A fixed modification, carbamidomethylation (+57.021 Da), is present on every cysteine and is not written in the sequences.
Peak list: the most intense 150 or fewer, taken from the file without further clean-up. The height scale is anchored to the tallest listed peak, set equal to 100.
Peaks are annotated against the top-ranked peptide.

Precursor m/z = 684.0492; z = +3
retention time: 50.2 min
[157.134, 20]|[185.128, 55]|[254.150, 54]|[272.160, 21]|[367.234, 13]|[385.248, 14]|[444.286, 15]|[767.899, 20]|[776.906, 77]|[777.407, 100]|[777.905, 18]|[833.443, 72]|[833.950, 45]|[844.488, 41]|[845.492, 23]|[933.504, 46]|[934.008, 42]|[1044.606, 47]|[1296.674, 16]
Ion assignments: 444.286 y4; 844.488 y8; 1044.606 y10 +SI; 776.906 y16++; 833.443 y17++ +L; 933.504 y19++ +SL; 185.128 b2 +IA; 272.160 b3 +S; 385.248 b4 +L; 767.899 y16-H2O++; 254.150 b3-H2O; 367.234 b4-H2O; 157.134 a2; 777.407 y16++ 13C; 777.905 y16++ 13C2; 833.950 y17++ 13C; 845.492 y8 13C; 934.008 y19++ 13C
Likeliest peptide: IASLLGAEGGHSIAESIGVLR
ID confidence: fairly confident, 90%
Modifications: none
Elemental formula: C89H152N26O29
Calculated monoisotopic mass: 2049.1219 Da
Share of listed intensity explained: 98%
Bond coverage: 7 of 20
From protein: Membrane dipeptidase (RAM_44165, A0A9R0P6U1)
Location: 123-143
Species: Amycolatopsis mediterranei
Precursor neutral mass: 2049.126 Da
Residues whose order the peaks leave open: I1-A2, G6-H11, S12-I13, A14-I17, G18-R21

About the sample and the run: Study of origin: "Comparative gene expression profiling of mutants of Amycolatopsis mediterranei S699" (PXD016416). The specimen is from Amycolatopsis mediterranei S699. The sample: material: cells. The digesting enzyme was trypsin. Data acquired on Q Exactive.